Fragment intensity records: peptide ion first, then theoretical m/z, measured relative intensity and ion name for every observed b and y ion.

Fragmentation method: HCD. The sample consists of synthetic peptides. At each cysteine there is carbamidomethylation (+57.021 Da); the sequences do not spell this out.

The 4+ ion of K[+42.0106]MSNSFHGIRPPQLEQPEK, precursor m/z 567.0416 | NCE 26
147.113 (I=90) = y1
302.153 (I=80) = b2
373.208 (I=40) = y3
389.185 (I=10) = b3
437.697 (I=60) = b7++
508.258 (I=10) = b13+++
510.279 (I=150) = y13+++
533.282 (I=10) = y9++
545.952 (I=30) = b14+++
559.302 (I=30) = y14+++
588.313 (I=30) = y15+++
588.966 (I=80) = b15+++
590.260 (I=30) = b5
611.333 (I=10) = y10++
626.327 (I=80) = y16+++
631.653 (I=80) = b16+++
649.327 (I=20) = b11++
655.338 (I=1000) = y17+++
696.386 (I=250) = y12++
699.018 (I=410) = y18+++
737.329 (I=20) = b6
743.393 (I=30) = y6
761.883 (I=10) = b13++
764.915 (I=230) = y13++
818.425 (I=10) = b14++
838.449 (I=10) = y14++
882.946 (I=50) = b15++
946.975 (I=50) = b16++

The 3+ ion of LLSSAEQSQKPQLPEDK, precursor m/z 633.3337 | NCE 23
227.175 (I=220) = b2
262.140 (I=20) = y2
314.207 (I=30) = b3
488.235 (I=50) = y4
585.312 (I=20) = y10++
649.341 (I=30) = y11++
713.862 (I=60) = y12++
749.381 (I=60) = y13++
792.897 (I=100) = y14++
826.430 (I=40) = y7
836.413 (I=1000) = y15++
892.955 (I=80) = y16++

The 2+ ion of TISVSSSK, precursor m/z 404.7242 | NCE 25
147.113 (I=30) = y1
215.139 (I=180) = b2
234.145 (I=20) = y2
302.171 (I=10) = b3
321.177 (I=20) = y3
354.200 (I=20) = y7++
408.209 (I=80) = y4
507.277 (I=40) = y5
594.309 (I=1000) = y6
707.393 (I=20) = y7

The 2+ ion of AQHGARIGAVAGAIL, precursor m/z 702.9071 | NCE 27
200.103 (I=40) = b2
245.186 (I=100) = y2
337.162 (I=50) = b3
431.736 (I=30) = b9++
444.282 (I=10) = y5
481.270 (I=170) = b10++
516.789 (I=100) = b11++
545.299 (I=370) = b12++
580.818 (I=1000) = b13++
603.359 (I=120) = y13++
621.322 (I=10) = b6
637.360 (I=260) = b14++
734.406 (I=20) = b7
862.464 (I=20) = b9
961.533 (I=70) = b10
1032.570 (I=40) = b11
1068.652 (I=50) = y12
1089.591 (I=30) = b12
1160.628 (I=160) = b13
1205.711 (I=30) = y13

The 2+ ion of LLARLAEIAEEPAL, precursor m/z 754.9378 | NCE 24
203.139 (I=40) = y2
300.192 (I=1000) = y3
429.234 (I=80) = y4
440.784 (I=10) = b8++
476.303 (I=30) = b9++
540.824 (I=70) = b10++
558.277 (I=20) = y5
567.398 (I=10) = b5
605.346 (I=100) = b11++
629.314 (I=70) = y6
638.435 (I=40) = b6
653.872 (I=60) = b12++
689.390 (I=60) = b13++
742.398 (I=20) = y7
767.477 (I=70) = b7
880.561 (I=200) = b8
951.599 (I=120) = b9
1080.641 (I=170) = b10
1209.684 (I=880) = b11

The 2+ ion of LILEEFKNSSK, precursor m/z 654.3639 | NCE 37
147.113 (I=110) = y1
227.175 (I=1000) = b2
234.145 (I=110) = y2
321.177 (I=140) = y3
340.259 (I=80) = b3
355.695 (I=20) = y6++
420.217 (I=30) = y7++
435.220 (I=440) = y4
469.302 (I=20) = b4
484.738 (I=90) = y8++
541.280 (I=230) = y9++
563.315 (I=340) = y5
597.822 (I=30) = y10++
710.383 (I=460) = y6
839.426 (I=470) = y7
968.468 (I=560) = y8
1081.552 (I=680) = y9
1194.636 (I=40) = y10

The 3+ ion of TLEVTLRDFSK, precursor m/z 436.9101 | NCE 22
215.139 (I=110) = b2
381.213 (I=20) = y3
433.740 (I=30) = y7++
483.274 (I=100) = y8++
547.796 (I=1000) = y9++
604.338 (I=140) = y10++
866.473 (I=10) = y7

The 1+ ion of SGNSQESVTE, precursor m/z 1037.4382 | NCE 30
145.061 (I=130) = b2
249.108 (I=390) = y2
259.104 (I=610) = b3
346.136 (I=1000) = b4
474.194 (I=830) = b5
603.237 (I=890) = b6
690.269 (I=480) = b7
789.337 (I=360) = b8
890.385 (I=200) = b9